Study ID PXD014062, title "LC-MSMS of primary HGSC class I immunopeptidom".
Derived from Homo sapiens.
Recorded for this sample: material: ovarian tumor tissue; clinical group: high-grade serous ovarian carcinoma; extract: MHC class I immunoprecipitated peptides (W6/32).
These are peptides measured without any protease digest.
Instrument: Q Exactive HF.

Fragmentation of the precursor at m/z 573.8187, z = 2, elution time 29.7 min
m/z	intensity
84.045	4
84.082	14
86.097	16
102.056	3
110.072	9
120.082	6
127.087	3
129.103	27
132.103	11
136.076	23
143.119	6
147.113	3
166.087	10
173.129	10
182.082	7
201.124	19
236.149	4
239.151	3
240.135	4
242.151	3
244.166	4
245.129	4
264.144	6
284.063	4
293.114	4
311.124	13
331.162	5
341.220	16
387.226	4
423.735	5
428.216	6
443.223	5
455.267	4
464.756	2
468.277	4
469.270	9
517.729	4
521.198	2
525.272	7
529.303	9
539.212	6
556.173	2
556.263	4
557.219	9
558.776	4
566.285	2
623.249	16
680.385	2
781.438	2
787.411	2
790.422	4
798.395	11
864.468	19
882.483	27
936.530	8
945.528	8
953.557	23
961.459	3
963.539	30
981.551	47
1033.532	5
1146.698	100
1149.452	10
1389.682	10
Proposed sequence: KQKHSATTVF - good
PTMs: none | Chemical formula: C51H83N15O15 | Calculated monoisotopic mass: 1145.6193 Da | Error: +3.1 ppm | Backbone bonds with an ion: 4 of 9 | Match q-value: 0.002 | Residues whose order the peaks leave open: K1-A6
Ion assignments:
* 84.045 = Imm-Q-NH3
* 84.082 = Imm-K-NH3
* 110.072 = Imm-H
* 120.082 = Imm-F
* 166.087 = y1
* 239.151 = b2-H2O
* 240.135 = b2-NH3
* 680.385 = b6
* 781.438 = b7
* 864.468 = b8-H2O
* 882.483 = b8
* 953.557 = a9
* 963.539 = b9-H2O
* 981.551 = b9